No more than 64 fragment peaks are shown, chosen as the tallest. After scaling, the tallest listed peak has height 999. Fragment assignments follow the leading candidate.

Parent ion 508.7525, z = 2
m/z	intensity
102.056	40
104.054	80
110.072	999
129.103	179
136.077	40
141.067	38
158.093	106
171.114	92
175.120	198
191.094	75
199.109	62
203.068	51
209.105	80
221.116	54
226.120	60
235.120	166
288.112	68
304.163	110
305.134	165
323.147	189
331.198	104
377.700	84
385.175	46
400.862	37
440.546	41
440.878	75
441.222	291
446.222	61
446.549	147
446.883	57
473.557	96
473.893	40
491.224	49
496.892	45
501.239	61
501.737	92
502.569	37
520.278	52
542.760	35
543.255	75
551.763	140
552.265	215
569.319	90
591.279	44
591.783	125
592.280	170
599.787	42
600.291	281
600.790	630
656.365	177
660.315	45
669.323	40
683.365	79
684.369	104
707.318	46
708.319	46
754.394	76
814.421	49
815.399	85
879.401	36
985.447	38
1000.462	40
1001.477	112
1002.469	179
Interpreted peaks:
| m/z | ion |
|---|---|
| 331.20 | y3 +PSK |
| 446.22 | y4 +D |
| 656.37 | y6 +PI |
| 814.42 | y8 +GT |
| 203.07 | b2 +SD |
| 129.10 | y1-H2O |
Top hit: SDGTPIDPSK
Assignment confidence: strong, 90%
Alternatives: none in contention
Mods: none | Calculated monoisotopic mass: 1015.4822 Da | Matched intensity: 9% | Cleavages seen: 4 of 9 | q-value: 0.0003 | Measured neutral mass: 1015.490 Da | Residues whose order the peaks leave open: S1-D2, G3-T4, P5-I6, P8-K10

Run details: Organism of origin: Acididesulfobacillus acetoxydans. Cells sonicated, proteins reduced, alkylated, captured by protein aggregation capture, trypsin digested, C8 cleanup; nanoLC EASY-nLC1000 C18 50 min gradient, Orbitrap Exploris 480 DDA, MaxQuant LFQ. Recorded for this sample: strain: DSM 29876; material: cells; medium: anoxic basal medium with glycerol and yeast extract; time: mid-exponential phase; treatment: nitrate as electron acceptor (20 mM nitrate). Proteins were proteolysed with trypsin. Acquisition: HCD on Orbitrap Exploris 480.